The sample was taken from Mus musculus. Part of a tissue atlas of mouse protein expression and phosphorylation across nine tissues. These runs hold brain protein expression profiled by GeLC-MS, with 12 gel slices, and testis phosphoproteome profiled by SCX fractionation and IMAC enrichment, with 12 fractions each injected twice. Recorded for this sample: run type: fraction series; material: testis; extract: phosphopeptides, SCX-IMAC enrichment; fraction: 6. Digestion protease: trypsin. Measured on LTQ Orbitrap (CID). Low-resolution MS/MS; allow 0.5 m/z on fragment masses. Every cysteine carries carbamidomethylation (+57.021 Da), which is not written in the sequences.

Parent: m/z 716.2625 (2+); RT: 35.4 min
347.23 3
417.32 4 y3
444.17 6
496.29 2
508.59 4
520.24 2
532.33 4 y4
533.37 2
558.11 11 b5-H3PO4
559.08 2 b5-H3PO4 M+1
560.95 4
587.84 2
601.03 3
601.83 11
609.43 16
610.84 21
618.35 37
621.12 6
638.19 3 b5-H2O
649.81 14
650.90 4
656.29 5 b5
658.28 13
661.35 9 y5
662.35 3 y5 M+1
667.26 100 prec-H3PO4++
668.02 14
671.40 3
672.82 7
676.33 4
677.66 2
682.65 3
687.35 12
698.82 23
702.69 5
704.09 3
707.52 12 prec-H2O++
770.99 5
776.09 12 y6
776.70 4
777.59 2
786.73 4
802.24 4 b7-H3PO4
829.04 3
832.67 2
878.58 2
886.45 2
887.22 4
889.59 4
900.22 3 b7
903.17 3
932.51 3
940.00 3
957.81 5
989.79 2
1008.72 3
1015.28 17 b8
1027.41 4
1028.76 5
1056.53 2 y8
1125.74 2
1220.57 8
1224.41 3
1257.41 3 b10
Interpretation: AHS(ph)S(ph)LDEDLER (secure)
Precursor mass error: -0.8 ppm; Explained intensity: 39%; Bond coverage: 6 of 10; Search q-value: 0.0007; Species: Mus musculus; Residues the ladder does not order: A1-S3, S4-L5, L9-E10